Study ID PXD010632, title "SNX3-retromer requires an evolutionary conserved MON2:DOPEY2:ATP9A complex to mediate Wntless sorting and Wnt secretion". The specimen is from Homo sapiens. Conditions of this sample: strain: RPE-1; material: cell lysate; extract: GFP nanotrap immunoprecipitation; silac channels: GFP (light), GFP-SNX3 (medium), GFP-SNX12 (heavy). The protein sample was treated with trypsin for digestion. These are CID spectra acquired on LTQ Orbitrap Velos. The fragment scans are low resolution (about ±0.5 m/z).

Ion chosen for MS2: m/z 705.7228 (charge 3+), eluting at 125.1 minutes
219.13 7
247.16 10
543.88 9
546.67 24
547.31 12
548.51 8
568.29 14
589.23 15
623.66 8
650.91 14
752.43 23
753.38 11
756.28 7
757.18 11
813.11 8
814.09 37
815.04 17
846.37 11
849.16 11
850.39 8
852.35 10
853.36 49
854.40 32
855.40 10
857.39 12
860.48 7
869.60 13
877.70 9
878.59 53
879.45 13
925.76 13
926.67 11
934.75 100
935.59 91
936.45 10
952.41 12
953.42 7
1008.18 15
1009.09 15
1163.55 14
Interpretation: VFLENVIR(+6.02)DAVTYTEHAK(+4.03)
Chance of being right: 99%
Elemental formula: C89[13C]6H145[2H]4N25O29 | Matched intensity: 56% | Cleavages seen: 10 of 17 | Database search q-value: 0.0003 | Organism: Homo sapiens | Residues the ladder does not order: V1-F2, V6-I7, R8-D9, T14-K18
Peak assignments:
y5	589.23
y6	752.43
y7	853.36
y8	952.41
y11^2+	650.91
y13^2+	757.18
y14^2+	814.09
y15^2+	878.59
y16^2+	934.75
y16^3+	623.66
b2	247.16
b9^2+	546.67
b10	1163.55
a2	219.13
y6 13C	753.38
y7 13C	854.40
y8 13C	953.42